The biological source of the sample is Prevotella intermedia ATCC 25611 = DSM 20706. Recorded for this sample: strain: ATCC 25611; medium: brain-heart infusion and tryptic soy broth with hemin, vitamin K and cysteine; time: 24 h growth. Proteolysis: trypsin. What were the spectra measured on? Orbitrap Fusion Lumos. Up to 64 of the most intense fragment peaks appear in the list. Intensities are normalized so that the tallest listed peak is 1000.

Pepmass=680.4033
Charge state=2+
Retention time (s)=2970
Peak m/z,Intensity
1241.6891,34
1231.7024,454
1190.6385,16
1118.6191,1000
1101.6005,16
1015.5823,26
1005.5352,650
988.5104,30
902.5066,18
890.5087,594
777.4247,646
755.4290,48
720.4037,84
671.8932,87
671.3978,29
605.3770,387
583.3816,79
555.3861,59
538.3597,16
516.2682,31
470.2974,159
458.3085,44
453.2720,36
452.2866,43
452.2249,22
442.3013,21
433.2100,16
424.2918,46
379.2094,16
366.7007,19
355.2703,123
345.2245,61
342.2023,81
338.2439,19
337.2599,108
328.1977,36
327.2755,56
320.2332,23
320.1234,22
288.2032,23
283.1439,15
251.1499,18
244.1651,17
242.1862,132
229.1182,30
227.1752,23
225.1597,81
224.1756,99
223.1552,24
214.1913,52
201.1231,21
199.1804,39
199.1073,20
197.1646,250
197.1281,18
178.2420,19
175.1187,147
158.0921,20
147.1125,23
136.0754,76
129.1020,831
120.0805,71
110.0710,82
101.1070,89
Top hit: KLLDIGDFIGIR (near certain)
Modified residues: none
Mass error: -0.1 ppm
Share of listed intensity explained: 78%
Cleavages seen: 11 of 11
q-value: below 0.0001
Source protein: Lysine--tRNA ligase (lysS, A0A2D3L5L2)
Observed mass: 1358.792 Da
Identified fragments: {"1118.6191": "y10", "1005.5352": "y9", "777.4247": "y7", "890.5087": "y8", "1231.7024": "y11", "605.3770": "y5", "470.2974": "b4", "175.1187": "y1", "242.1862": "b2", "355.2703": "b3", "337.2599": "b3-H2O", "224.1756": "b2-H2O", "101.1070": "a1", "671.8932": "precursor-NH3++", "720.4037": "y6", "225.1597": "b2-NH3", "342.2023": "internal LLD", "583.3816": "b5", "120.0805": "imm. F", "345.2245": "y3", "555.3861": "a5", "327.2755": "a3", "214.1913": "a2", "755.4290": "b7", "458.3085": "y4", "452.2866": "b4-H2O", "199.1804": "internal LL-CO", "453.2720": "b4-NH3", "328.1977": "y3-NH3", "988.5104": "y9-NH3", "229.1182": "internal LD", "671.3978": "precursor-H2O++", "1015.5823": "b9", "227.1752": "internal LL", "288.2032": "y2", "320.1234": "internal GDF", "201.1231": "internal LD-CO", "442.3013": "a4", "158.0921": "y1-NH3", "338.2439": "b3-NH3", "902.5066": "b8", "1101.6005": "y10-NH3", "433.2100": "internal IGDF"}